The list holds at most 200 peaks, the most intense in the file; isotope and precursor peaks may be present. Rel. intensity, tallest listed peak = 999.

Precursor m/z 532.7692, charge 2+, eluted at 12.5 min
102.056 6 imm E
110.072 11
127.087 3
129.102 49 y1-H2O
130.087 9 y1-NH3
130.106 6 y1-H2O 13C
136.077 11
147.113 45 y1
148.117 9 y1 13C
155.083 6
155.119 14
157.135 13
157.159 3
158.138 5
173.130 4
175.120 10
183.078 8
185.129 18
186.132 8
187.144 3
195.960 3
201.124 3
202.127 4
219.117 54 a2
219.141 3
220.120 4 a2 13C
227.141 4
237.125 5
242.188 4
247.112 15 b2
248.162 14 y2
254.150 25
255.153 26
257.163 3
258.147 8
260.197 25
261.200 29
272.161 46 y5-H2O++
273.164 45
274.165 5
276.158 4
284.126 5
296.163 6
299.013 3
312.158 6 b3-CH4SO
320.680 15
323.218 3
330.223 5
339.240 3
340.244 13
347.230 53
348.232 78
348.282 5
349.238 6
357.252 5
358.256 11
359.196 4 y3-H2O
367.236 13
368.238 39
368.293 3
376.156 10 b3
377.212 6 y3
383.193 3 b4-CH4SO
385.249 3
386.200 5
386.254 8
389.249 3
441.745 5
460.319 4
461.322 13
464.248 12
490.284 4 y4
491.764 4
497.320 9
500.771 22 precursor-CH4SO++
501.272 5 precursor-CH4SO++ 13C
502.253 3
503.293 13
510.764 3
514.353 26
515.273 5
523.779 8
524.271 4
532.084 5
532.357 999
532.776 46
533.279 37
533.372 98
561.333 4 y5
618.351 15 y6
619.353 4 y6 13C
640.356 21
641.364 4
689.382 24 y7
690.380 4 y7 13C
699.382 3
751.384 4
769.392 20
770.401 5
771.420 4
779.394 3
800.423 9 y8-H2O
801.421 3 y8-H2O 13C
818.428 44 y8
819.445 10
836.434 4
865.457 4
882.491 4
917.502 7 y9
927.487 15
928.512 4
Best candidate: M[Oxidation]VEAGALETK [0.50] or M[Oxidation]VEAGAIETK [0.50]
The I/L forms fit the peaks equally well.
Measured neutral mass: 1063.524 Da

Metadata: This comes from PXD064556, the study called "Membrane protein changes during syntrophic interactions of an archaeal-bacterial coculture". Organisms in this study: Nitratidesulfovibrio vulgaris str. Hildenborough and Methanococcus maripaludis S2. The study examines how membrane proteins change when the methanogenic archaeon Methanococcus maripaludis grows in syntrophic coculture with the bacterium Desulfovibrio vulgaris. Monocultures of each partner and cocultures were grown anaerobically in CCMA medium to stationary phase, in 5 biological replicates each, and analysed by label-free proteomics. Sample details: treatment: monoculture; material: whole cells; medium: CCMA medium, anaerobic, 37 °C; time: stationary phase. Digestion enzyme: trypsin. Instrument and fragmentation method: Orbitrap Exploris 480, HCD.